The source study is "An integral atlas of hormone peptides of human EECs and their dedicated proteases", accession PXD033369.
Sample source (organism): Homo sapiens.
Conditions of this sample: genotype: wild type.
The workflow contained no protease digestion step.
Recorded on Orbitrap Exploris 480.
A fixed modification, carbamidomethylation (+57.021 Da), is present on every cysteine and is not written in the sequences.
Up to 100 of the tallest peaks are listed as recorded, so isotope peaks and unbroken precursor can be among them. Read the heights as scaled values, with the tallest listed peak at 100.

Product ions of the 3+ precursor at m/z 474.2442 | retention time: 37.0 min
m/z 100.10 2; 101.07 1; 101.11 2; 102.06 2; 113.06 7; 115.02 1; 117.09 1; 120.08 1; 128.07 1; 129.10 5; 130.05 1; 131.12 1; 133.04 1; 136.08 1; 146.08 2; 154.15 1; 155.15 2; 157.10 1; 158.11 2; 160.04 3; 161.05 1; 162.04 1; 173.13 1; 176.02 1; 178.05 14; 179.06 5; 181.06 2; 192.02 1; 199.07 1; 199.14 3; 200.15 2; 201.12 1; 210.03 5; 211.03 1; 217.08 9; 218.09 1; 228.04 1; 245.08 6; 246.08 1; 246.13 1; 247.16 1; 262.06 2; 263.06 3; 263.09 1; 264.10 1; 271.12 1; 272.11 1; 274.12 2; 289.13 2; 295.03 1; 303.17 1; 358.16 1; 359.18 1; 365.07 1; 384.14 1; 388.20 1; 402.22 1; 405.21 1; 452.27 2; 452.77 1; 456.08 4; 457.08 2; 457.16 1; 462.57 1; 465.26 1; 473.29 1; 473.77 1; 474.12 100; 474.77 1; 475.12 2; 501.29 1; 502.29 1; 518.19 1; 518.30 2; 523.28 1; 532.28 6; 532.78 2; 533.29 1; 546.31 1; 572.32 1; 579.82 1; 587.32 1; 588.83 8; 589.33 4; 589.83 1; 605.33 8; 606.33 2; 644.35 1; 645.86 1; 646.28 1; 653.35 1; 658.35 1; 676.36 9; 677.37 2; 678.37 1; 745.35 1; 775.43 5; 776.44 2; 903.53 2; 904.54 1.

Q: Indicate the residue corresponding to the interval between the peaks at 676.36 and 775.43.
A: They sit 99.07 apart, and that matches valine (V) (residue mass 99.07).

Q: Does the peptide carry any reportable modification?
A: None.

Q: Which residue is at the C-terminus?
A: T, that is, threonine.

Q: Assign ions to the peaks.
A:
immonium K 101.11
y1-H2O 102.06
immonium C(cam) 133.04
SL-CO internal 173.13
SL internal 201.12
a2 217.08
a2 13C 218.09
b2 245.08
b2 13C 246.08
LC-CO internal 246.13
LC internal 274.12
CK internal 289.13
y5²⁺ 303.17
b3 358.16
LCK internal 402.22
y3 405.21
y8²⁺ 452.27
y8²⁺ 13C 452.77
LCKV internal 501.29
LCKV internal 13C 502.29
b4 518.19
y4 518.30
y9-H2O²⁺ 523.28
y9²⁺ 532.28
y9²⁺ 13C 532.78
y9²⁺ 13C2 533.29
y10-H2O²⁺ 579.82
y5-H2O 587.32
y10²⁺ 588.83
y10²⁺ 13C 589.33
y10²⁺ 13C2 589.83
y5 605.33
y5 13C 606.33
y11-H2O²⁺ 644.35
y11²⁺ 653.35
y6-H2O 658.35
y6 676.36
y6 13C 677.37
y6 13C2 678.37
b6 745.35
y7 775.43
y7 13C 776.44
y8 903.53
y8 13C 904.54

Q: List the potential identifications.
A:
1. DELCKVASLRET - 99%

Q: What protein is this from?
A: Albumin (ALB, P02769, Bos taurus), residues 96 to 107.

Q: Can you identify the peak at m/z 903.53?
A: m/z 903.53 is identified as y8, representing the last 8 residues (KVASLRET), charge 1+.

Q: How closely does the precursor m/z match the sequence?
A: Compared with the calculated m/z (474.2415), the error amounts to +5.6 ppm.

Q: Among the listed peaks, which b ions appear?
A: b2, b3, b4 and b6.